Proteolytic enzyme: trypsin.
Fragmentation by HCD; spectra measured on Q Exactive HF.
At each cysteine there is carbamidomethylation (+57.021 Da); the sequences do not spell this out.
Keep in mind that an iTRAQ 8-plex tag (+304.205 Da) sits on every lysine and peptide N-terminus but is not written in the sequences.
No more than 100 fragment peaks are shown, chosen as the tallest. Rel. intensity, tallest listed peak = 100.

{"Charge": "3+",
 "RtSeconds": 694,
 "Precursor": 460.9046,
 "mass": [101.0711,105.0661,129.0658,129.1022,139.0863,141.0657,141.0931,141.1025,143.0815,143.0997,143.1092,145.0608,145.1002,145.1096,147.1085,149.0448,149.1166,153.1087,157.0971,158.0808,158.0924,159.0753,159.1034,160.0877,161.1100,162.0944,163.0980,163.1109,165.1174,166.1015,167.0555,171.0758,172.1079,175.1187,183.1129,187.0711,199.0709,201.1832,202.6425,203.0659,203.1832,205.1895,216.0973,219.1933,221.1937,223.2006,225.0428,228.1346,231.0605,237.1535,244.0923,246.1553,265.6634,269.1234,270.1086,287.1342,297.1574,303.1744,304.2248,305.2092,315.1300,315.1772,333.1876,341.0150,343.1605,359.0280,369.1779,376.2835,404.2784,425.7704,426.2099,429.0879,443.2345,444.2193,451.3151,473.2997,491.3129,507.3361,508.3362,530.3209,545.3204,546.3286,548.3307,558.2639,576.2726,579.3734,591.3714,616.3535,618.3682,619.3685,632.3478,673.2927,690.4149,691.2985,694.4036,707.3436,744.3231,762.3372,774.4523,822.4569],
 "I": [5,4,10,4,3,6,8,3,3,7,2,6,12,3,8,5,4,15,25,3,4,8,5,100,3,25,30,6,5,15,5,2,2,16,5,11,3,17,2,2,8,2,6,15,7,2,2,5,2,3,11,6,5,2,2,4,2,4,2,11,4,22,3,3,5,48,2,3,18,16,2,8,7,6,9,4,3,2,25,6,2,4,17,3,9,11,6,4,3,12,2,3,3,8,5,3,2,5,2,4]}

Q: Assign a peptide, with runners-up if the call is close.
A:
1) VSGAADDQSAR (0.99)

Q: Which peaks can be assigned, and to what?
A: immonium Q at 101.0711, y1-NH3 at 158.0924, y1 at 175.1187, y2 at 246.1553, y3-H2O at 315.1772, y3 at 333.1876, a1 at 376.2835, b1 at 404.2784, y4-H2O at 443.2345, y4-NH3 at 444.2193, b2-H2O at 473.2997, b2 at 491.3129, b3-H2O at 530.3209, b3 at 548.3307, y5-H2O at 558.2639, y5 at 576.2726, a4 at 591.3714, b4 at 619.3685, y6-H2O at 673.2927, y6 at 691.2985, y7-H2O at 744.3231, y7 at 762.3372

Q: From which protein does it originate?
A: Arginine biosynthesis bifunctional protein ArgJ (argJ, B0JYC7), residues 287 to 297.

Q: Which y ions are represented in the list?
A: y1, y2, y3, y5, y6 and y7.